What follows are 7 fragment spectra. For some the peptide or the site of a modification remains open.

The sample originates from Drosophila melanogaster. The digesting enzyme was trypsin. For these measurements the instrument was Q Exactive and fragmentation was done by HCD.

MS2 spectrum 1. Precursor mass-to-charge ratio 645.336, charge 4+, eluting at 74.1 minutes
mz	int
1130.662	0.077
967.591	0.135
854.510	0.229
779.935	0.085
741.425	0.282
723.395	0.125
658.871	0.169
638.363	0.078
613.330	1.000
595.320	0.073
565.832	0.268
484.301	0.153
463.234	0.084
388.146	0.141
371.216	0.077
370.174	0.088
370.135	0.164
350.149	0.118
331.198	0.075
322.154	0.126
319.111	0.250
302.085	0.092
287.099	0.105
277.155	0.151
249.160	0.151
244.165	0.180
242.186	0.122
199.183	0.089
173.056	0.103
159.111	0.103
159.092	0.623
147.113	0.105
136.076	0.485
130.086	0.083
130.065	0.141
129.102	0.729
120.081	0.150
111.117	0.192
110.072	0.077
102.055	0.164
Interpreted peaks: nothing assigned
Sequence: no peptide assigned

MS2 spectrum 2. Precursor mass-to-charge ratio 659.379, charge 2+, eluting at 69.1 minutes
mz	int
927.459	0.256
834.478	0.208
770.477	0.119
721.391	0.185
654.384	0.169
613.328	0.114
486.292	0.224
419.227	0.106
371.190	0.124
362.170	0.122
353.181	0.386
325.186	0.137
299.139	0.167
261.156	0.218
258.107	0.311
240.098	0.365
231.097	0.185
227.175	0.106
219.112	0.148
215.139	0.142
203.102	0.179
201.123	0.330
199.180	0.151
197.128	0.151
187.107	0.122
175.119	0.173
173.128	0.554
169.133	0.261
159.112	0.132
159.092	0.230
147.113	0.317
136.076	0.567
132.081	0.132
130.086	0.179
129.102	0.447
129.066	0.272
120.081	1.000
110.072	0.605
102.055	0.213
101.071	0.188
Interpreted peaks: 101.071 [Imm-Q]; 102.055 [a1]; 129.102 [y1-H2O]; 130.086 [y1-NH3]; 147.113 [y1]; 240.098 [b2-H2O]; 258.107 [b2]; 261.156 [y2]; 353.181 [b3-H2O]; 371.190 [b3]; 721.391 [y6]; 770.477 [y7-CH4SO]; 834.478 [y7]
Sequence: EQLLLTM[+15.9949]LVNK, 90%

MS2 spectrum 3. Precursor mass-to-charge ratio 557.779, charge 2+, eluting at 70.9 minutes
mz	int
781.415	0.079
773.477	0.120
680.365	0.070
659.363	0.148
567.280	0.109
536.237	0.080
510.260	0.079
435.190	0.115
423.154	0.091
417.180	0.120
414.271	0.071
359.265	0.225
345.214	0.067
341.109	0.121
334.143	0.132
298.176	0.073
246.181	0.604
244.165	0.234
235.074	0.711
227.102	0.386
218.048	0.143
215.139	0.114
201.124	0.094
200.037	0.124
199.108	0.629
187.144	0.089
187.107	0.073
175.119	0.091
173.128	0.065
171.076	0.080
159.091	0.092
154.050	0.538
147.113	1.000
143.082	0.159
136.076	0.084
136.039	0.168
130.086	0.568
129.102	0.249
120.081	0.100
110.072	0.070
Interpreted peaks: nothing assigned
Sequence: unidentified

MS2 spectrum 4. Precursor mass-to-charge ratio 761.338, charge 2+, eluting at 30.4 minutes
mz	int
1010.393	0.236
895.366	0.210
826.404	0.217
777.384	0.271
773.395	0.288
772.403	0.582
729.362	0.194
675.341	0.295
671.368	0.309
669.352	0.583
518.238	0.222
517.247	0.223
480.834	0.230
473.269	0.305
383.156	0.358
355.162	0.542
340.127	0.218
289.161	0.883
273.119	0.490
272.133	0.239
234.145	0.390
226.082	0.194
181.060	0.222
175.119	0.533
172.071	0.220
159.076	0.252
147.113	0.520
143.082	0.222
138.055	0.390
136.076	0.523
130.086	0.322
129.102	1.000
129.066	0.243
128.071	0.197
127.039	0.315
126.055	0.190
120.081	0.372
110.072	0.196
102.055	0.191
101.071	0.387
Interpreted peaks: nothing assigned
Sequence: unidentified

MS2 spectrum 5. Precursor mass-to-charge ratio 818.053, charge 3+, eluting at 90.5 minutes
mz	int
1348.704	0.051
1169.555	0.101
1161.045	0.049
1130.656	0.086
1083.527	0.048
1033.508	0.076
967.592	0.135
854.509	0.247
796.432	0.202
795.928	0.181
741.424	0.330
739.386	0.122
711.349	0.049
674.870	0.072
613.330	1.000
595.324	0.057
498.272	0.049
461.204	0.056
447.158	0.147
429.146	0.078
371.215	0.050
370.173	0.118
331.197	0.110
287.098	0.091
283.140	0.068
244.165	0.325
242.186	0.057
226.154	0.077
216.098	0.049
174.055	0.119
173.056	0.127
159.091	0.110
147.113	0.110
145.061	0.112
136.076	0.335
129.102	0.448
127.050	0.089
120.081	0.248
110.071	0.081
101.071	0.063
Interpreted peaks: nothing assigned
Sequence: unassigned

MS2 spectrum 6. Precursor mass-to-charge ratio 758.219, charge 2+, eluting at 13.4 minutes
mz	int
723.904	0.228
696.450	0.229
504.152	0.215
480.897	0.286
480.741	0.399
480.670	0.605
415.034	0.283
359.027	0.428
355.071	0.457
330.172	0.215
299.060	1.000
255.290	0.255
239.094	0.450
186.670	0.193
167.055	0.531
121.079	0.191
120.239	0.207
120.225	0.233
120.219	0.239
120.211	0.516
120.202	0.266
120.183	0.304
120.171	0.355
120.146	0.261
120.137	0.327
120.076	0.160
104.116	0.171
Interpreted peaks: nothing assigned
Sequence: unassigned

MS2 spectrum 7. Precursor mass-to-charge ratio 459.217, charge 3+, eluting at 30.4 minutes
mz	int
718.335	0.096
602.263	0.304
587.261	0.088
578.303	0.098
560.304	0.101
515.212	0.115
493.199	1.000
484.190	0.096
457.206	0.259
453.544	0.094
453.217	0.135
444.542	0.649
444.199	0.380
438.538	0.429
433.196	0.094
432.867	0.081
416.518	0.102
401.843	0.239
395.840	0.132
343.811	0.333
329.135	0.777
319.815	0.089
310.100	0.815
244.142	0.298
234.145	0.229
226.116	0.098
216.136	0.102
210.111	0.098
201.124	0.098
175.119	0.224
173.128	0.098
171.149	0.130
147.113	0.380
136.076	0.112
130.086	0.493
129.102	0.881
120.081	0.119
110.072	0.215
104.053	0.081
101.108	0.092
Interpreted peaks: nothing assigned
Sequence: no confident match